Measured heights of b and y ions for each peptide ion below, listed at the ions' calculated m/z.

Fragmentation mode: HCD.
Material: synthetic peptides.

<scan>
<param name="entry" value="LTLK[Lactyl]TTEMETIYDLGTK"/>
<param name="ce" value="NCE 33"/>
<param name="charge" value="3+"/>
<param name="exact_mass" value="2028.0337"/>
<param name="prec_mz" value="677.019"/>
<mz>147.113 215.139 248.160 305.182 348.682 405.224 418.266 528.339 533.293 629.387 696.356 809.440 859.477 910.488 990.518 1039.531 1119.560 1170.571 1299.614</mz>
<I>32 15 8 20 6 2 36 9 21 3 100 26 12 36 4 13 4 3 4</I>
<label>"y1" "b2" "y2" "y3" "y6 2+" "y7 2+" "y4" "b4" "y5" "b5" "y6" "y7" "b7" "y8" "b8" "y9" "b9" "y10" "y11"</label>
</scan>

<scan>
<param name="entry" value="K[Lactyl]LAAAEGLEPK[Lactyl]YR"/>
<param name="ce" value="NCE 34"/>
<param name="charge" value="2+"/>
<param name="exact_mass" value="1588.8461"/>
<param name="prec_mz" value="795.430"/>
<mz>175.119 314.207 338.182 385.245 456.282 635.351 764.394 877.478 934.499 1063.542 1134.579 1205.616 1276.653 1389.737</mz>
<I>44 34 100 79 11 80 17 11 59 58 67 54 93 11</I>
<label>"y1" "b2" "y2" "b3" "b4" "y4" "y5" "y6" "y7" "y8" "y9" "y10" "y11" "y12"</label>
</scan>

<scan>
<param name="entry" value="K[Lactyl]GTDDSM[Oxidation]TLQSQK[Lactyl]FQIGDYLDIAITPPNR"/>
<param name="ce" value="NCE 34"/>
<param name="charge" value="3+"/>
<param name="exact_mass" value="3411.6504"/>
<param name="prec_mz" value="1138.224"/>
<mz>175.119 258.145 289.162 359.193 386.215 474.219 483.267 584.315 589.246 697.399 768.436 790.859 864.393 881.520 996.547 1037.446 1109.631 1165.504 1272.695 1444.743 1557.827</mz>
<I>17 5 4 4 6 3 100 42 5 16 27 6 4 20 15 5 13 4 8 32 6</I>
<label>"y1" "b2" "y2" "b3" "y3" "b4" "y4" "y5" "b5" "y6" "y7" "b13 2+" "b14 2+" "y8" "y9" "b9" "y10" "b10" "y11" "y13" "y14"</label>
</scan>

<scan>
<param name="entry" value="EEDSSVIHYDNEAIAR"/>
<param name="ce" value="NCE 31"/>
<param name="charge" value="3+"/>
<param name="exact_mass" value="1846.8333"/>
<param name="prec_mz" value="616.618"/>
<mz>175.119 246.156 259.092 280.164 337.185 359.240 374.119 430.277 461.151 530.733 544.760 559.320 601.302 647.252 650.836 673.363 694.352 737.868 760.336 788.390 795.381 859.903 951.453 1088.512 1201.596 1300.664 1474.729</mz>
<I>39 28 36 1 2 31 1 58 2 3 100 15 41 1 25 30 64 32 1 43 66 10 94 63 8 1 1</I>
<label>"y1" "y2" "b2" "y5 2+" "y6 2+" "y3" "b3" "y4" "b4" "b9 2+" "y9 2+" "y5" "y10 2+" "b6" "y11 2+" "y6" "y12 2+" "y13 2+" "b7" "y7" "y14 2+" "y15 2+" "y8" "y9" "y10" "y11" "y13"</label>
</scan>

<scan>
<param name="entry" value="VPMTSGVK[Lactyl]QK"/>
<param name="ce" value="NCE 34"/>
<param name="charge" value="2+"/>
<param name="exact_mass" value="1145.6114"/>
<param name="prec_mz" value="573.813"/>
<mz>147.113 197.128 275.171 328.169 429.217 475.287 524.279 573.270 574.356 631.377 672.339 718.409 819.457 872.455 950.498 1047.550</mz>
<I>23 18 9 1 3 21 59 5 3 17 2 39 100 1 62 21</I>
<label>"y1" "b2" "y2" "b3" "b4" "y3" "y9 2+" "b6" "y4" "y5" "b7" "y6" "y7" "b8" "y8" "y9"</label>
</scan>

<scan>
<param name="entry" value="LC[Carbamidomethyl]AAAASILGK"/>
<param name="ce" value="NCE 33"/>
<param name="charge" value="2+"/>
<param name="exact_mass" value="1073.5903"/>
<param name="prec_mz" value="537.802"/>
<mz>147.113 204.134 274.122 317.218 345.159 365.727 416.196 430.302 481.260 487.233 517.334 558.270 588.372 645.302 659.409 730.446 758.387 801.483 961.514</mz>
<I>6 20 50 30 20 1 3 10 9 1 16 1 23 2 37 58 1 100 21</I>
<label>"y1" "y2" "b2" "y3" "b3" "y8 2+" "b4" "y4" "y10 2+" "b5" "y5" "b6" "y6" "b7" "y7" "y8" "b8" "y9" "y10"</label>
</scan>